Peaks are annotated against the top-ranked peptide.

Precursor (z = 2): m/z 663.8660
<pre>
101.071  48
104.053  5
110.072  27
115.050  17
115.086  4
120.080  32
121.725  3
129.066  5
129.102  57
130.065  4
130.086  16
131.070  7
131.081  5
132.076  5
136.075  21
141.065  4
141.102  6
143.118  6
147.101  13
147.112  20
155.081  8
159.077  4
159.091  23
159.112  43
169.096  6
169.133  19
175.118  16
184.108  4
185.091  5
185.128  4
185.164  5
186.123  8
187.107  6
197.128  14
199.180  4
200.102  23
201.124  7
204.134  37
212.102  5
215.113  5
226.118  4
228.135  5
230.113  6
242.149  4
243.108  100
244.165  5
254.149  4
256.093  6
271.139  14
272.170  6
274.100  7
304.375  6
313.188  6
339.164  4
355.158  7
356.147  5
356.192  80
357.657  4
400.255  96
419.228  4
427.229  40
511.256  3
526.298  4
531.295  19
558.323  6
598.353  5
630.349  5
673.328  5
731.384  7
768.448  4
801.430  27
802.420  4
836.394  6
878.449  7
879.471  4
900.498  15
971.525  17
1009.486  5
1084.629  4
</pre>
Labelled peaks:
* 147.112 = y1
* 204.134 = y2
* 400.255 = y4
* 531.295 = y5
* 801.430 = y8
* 900.498 = y9
* 971.525 = y10
* 115.050 = b1
* 243.108 = b2
* 356.192 = b3
* 427.229 = b4
* 526.298 = b5
* 129.102 = y1-H2O
* 130.086 = y1-NH3
* 186.123 = y2-H2O
* 187.107 = y2-NH3
* 339.164 = b3-NH3
* 215.113 = a2
* 169.133 = int PV-CO
* 185.128 = int LA
* 197.128 = int PV
* 228.135 = int AVG
* 242.149 = int QL
* 254.149 = int PVG
* 271.139 = int VGN
* 313.188 = int QLA
* 101.071 = imm Q
* 104.053 = imm M
ID: [+43.0058]-AQLAVGNVMPVGK (prob. 0.90)
Theoretical neutral mass: 1325.7126 Da
Cleavages seen: 9 of 12
Neutral mass: 1325.717 Da
Residues whose order the peaks leave open: G6-V8, P10-V11

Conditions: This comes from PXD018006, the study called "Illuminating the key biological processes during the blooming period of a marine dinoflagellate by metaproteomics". The biological material was derived from Prorocentrum donghaiense. Conditions of this sample: material: cells (field phytoplankton); setting: coastal sea, dinoflagellate bloom area; extract: tryptic peptides, high-pH reversed-phase fraction. Protein cleavage by trypsin. The spectra come from Q Exactive HF, and fragmentation was by HCD.